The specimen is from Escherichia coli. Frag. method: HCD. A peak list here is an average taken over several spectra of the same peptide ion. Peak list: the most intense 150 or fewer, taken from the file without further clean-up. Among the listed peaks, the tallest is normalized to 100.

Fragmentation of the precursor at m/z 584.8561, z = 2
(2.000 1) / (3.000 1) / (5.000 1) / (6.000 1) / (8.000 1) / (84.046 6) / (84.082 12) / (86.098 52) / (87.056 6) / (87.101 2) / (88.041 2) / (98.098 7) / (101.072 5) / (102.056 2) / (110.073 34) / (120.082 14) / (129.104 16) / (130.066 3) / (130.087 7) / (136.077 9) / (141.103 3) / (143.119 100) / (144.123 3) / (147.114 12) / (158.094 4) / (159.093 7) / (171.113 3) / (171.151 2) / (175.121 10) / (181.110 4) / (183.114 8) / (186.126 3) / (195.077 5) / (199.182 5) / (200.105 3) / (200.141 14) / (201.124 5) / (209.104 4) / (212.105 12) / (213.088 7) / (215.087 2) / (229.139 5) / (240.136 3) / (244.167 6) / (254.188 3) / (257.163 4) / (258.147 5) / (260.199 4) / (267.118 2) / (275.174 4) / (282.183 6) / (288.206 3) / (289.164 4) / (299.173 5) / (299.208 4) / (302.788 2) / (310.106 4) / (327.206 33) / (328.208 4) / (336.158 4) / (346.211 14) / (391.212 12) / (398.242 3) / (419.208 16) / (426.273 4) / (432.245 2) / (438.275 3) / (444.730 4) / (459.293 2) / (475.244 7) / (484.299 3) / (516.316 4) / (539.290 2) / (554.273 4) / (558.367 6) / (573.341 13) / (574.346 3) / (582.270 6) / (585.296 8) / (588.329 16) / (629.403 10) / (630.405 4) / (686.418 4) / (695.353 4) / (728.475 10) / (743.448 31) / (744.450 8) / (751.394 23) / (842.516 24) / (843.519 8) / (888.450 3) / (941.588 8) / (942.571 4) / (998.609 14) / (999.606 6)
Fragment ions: immonium Q-NH3 at 84.046; immonium K-NH3 at 84.082; immonium L/I at 86.098; immonium L/I M+1 at 87.101; immonium Q at 101.072; y1-H2O at 129.104; y1-NH3 at 130.087; a1 at 143.119; a1 M+1 at 144.123; y1 at 147.114; b1 at 171.113; internal AQ at 200.105; a2 at 200.141; y2-H2O at 257.163; y2-NH3 at 258.147; y2 at 275.174; internal GGIA at 299.173; a3 at 299.208; b3 at 327.206; b3 M+1 at 328.208; y3 at 346.211; b4 at 426.273; y4 at 459.293; y5 at 516.316; y6 at 573.341; y6 M+1 at 574.346; y7 at 686.418; y8 at 743.448; y8 M+1 at 744.450; y9 at 842.516; y9 M+1 at 843.519; y10 at 941.588; y11 at 998.609; y11 M+1 at 999.606
Putative peptide: [+57.0215]-IGVVGLGGIAQK
Confidence: 99%
Mods: carbamidomethylation on the N-terminus; Explained intensity: 55%; Order not fixed by the main ion series: none